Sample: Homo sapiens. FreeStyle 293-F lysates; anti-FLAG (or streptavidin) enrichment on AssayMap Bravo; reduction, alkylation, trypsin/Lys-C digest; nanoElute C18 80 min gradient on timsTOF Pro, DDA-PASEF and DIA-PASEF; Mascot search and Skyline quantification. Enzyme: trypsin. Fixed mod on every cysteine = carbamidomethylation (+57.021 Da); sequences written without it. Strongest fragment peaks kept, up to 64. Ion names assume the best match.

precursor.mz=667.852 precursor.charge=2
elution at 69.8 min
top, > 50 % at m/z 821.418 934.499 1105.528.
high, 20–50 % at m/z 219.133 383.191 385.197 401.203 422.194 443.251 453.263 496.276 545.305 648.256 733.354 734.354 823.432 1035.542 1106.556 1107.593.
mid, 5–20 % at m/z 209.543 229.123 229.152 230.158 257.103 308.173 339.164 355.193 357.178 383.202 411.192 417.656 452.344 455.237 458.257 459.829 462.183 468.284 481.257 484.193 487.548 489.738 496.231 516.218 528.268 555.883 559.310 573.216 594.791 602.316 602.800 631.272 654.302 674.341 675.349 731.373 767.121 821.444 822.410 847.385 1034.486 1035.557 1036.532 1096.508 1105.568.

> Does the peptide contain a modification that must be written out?
No, nothing to report.

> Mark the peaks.
545.305 (y4) | 674.341 (y5 +E) | 821.418 (y6 +F) | 934.499 (y7 +L) | 1035.542 (y8 +T) | 401.203 (b4) | 383.191 (b4-18) | 496.276 (b5-18)

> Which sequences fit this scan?
DLATLFEELQR (0.99)

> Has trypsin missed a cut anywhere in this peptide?
No.

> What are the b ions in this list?
b4.

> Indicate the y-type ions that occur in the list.
y4, y5, y6, y7 and y8.

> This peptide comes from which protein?
HEAT repeat-containing protein 1 (HEATR1, Q9H583), residues 976 to 986.